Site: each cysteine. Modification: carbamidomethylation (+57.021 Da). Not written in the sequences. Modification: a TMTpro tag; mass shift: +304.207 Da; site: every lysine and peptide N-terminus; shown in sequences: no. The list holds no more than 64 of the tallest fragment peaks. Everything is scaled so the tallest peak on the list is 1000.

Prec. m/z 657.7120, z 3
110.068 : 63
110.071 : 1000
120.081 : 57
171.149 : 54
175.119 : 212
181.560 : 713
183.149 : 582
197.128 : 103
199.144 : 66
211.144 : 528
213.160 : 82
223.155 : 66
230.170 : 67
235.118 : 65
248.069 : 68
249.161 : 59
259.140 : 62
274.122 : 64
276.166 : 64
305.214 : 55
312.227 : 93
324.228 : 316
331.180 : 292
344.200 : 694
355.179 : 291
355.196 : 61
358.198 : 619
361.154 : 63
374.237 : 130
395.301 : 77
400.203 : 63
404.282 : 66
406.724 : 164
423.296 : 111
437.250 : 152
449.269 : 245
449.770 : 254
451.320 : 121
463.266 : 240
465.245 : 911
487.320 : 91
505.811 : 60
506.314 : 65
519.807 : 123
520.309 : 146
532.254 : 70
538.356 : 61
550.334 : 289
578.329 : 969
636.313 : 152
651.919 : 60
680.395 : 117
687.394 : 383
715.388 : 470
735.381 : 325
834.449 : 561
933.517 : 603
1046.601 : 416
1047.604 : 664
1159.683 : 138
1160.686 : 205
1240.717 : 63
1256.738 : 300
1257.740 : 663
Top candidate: CLHPLLVVVSCLTR (99%)
Modified residues: only the fixed ones | Chemical formula: C81[13C]7H152N22[15N]2O22S2 | Monoisotopic mass: 1970.1130 Da | Matched intensity: 66% | Backbone bonds with an ion: 11 of 13 | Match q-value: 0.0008 | Organism: Homo sapiens | Measured neutral mass: 1970.114 Da | Residues whose order the peaks leave open: S10-L12
Peak assignments:
- 110.071: imm H
- 578.329: b2
- 465.245: b1
- 358.198: b3++
- 933.517: y8
- 183.149: PL-CO internal
- 834.449: y7
- 211.144: PL internal
- 715.388: b3
- 1046.601: y9
- 687.394: a3
- 735.381: y6
- 324.228: PLL internal
- 1256.738: y11
- 550.334: a2
- 463.266: b5++
- 175.119: y1
- 406.724: b4++
- 437.250: a1
- 636.313: y5
- 520.309: b6++ iso1
- 1159.683: y10
- 519.807: b6++
- 423.296: PLLV internal
- 312.227: LVV internal
- 213.160: LV internal
- 532.254: y4-NH3
- 248.069: SC internal
- 199.144: VV internal
- 235.118: HP internal
- 276.166: y2
- 274.122: CL internal
- 361.154: SCL internal
- 259.140: y2-NH3
- 305.214: intact tag
- 171.149: VV-CO internal

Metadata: Origin (species): Homo sapiens. Recorded for this sample: strain: HEK293T; material: cell lysate; extract: DBIA-labelled cysteine peptides, streptavidin enrichment. Peptides were produced with trypsin as the protease. Instrument used: Orbitrap Eclipse. Fragmentation used: HCD.